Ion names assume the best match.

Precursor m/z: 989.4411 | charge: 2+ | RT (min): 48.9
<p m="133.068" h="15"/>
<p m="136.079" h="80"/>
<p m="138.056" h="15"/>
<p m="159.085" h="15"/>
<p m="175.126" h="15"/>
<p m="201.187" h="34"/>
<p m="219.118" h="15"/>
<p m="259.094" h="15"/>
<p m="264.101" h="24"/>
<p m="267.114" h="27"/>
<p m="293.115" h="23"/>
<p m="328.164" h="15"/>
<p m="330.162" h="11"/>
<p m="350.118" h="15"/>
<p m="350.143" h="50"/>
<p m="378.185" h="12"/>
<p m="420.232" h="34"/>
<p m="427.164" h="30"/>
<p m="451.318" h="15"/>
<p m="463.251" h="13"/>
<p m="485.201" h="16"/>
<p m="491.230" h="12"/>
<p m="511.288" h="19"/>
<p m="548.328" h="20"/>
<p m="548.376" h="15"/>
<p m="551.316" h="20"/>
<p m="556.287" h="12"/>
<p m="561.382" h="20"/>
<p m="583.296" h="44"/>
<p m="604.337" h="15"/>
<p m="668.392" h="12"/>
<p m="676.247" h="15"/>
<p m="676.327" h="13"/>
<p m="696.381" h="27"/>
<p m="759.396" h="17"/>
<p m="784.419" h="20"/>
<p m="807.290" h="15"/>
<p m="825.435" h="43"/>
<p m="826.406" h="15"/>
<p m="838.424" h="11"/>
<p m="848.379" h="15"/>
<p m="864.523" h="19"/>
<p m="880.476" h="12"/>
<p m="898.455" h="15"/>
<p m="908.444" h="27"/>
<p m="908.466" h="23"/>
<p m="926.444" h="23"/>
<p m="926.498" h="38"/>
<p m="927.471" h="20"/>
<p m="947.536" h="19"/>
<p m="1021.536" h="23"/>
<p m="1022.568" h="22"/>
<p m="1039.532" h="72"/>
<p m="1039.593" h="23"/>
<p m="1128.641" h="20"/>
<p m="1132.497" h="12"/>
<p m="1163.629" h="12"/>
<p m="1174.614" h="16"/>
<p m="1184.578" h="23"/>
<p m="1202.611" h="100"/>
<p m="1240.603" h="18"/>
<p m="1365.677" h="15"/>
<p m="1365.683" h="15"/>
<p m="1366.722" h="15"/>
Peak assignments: 264.101 is y2, 427.164 is y3, 420.232 is b1, 583.296 is b2, 696.381 is b3, 825.435 is b4, 1202.611 is b7, 1365.683 is b8, 908.466 is b5-18, 1021.536 is b6-18, 668.392 is a3
Interpretation: [iTRAQ8plex]-DYLETLYYGEYMN
Probability: 99%
Mass error: -17.4 ppm
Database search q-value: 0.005
Source protein: Pectinesterase (Ahy_A05g025042, A0A445D7V0)
Measured neutral mass: 1976.868 Da
Specificity: one end was not made by the enzyme
Order not fixed by the main ion series: T5-Y7, G9-E10, M12-N13

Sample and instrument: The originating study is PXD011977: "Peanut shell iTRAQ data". Organism: Arachis hypogaea. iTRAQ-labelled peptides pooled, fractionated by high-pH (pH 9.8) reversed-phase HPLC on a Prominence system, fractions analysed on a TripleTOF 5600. Sample conditions: run type: fraction series; material: shell; extract: high-pH reversed-phase peptide fraction; itraq channels: mixed treatment conditions. Digested with trypsin. Analysis was carried out on TripleTOF 5600.